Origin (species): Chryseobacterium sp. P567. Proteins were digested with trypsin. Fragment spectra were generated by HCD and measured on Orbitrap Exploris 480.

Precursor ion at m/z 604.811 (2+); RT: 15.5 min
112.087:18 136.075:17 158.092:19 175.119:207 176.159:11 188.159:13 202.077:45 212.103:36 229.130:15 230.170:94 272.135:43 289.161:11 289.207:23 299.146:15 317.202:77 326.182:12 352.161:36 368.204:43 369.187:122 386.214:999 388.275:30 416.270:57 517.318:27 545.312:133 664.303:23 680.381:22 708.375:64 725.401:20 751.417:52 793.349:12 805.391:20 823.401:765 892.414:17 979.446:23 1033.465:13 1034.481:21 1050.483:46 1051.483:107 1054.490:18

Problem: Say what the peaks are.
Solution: 175.119 y1, 289.161 y2, 386.214 y3, 664.303 y5, 793.349 y6, 892.414 y7, 317.202 b1, 416.270 b2, 545.312 b3, 708.375 b4, 823.401 b5, 158.092 y1-NH3, 272.135 y2-NH3, 368.204 y3-H2O, 369.187 y3-NH3, 805.391 b5-H2O, 289.207 a1, 388.275 a2, 517.318 a3, 680.381 a4, 212.103 PN internal, 112.087 R-NH3 immonium, 136.075 Y immonium, 230.170 cleaved tag

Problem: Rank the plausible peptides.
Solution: [TMT6plex]-SVEYDPNR
Reliability: confident, 99%
Runners-up: none close

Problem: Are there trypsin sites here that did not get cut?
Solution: None.

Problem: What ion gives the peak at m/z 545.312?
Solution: That peak, m/z 545.312, is b3: the first 3 residues (SVE), charge 1+.

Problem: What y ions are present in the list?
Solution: y1, y2, y3, y5, y6 and y7.